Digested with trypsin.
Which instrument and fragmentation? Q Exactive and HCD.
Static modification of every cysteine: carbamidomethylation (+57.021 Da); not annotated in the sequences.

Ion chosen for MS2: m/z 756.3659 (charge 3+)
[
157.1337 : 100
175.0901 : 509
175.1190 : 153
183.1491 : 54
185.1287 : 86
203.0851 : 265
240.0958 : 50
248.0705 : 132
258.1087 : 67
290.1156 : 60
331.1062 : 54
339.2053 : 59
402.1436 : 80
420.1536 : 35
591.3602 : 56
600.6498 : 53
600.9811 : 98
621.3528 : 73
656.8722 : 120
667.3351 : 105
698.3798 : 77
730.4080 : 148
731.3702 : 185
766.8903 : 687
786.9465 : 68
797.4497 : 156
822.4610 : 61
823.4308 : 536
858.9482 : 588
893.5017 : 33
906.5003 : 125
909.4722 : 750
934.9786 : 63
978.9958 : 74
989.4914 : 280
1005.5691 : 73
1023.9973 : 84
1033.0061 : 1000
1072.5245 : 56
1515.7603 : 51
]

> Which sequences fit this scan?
{"AMSCTAIAQMLSTMLYYRR": "99%"}

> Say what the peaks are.
157.13 = int. AI-CO | 175.09 = a2 | 175.12 = y1 | 185.13 = int. AI | 203.09 = b2 | 248.07 = int. SC | 290.12 = b3 | 420.15 = int. SCTA | 667.34 = y10++ | 731.37 = y11++ | 766.89 = y12++ | 823.43 = y13++ | 858.95 = y14++ | 909.47 = y15++ | 989.49 = y16++ | 1024.00 = y17-H2O++ | 1033.01 = y17++ | 1072.52 = y8-NH3

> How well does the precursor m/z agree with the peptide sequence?
Calculation gives m/z 756.3650, hence an error of +1.2 ppm.